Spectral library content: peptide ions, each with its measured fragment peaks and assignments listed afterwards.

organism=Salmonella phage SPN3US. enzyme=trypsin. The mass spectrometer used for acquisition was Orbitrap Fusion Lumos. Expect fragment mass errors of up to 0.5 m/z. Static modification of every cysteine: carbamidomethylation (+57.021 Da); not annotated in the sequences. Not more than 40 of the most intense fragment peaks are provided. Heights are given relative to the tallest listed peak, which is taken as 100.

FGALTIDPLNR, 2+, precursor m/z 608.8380
120.16 [20]  136.13 [3]  157.20 [5]  175.17 [5](y1)  177.14 [4](a2)  185.18 [4]  187.16 [5](b2-18)  197.27 [3]
205.12 [38](b2)  215.20 [5]  231.17 [5]  242.19 [3]  249.17 [5]  250.18 [3]  276.13 [51](b3)  277.15 [3]
325.23 [5]  343.21 [3]  344.20 [3]  359.16 [5]  361.25 [10](a4)  377.27 [4]  389.24 [3](b4)  462.24 [6]
472.20 [8](b5-18)  482.26 [5](y4-17)  490.27 [3](b5)  499.31 [100](y4)  500.25 [4](y4 isotope)  526.28 [3](y10-18(2+))  585.25 [2](b6-18)  599.78 [4](p-18(2+))
614.29 [24](y5)  727.38 [25](y6)  828.39 [53](y7)  829.42 [3](y7 isotope)  940.44 [3]  941.45 [14](y8)  1012.49 [4](y9)  1069.51 [6](y10)
Chance of being right: 0.99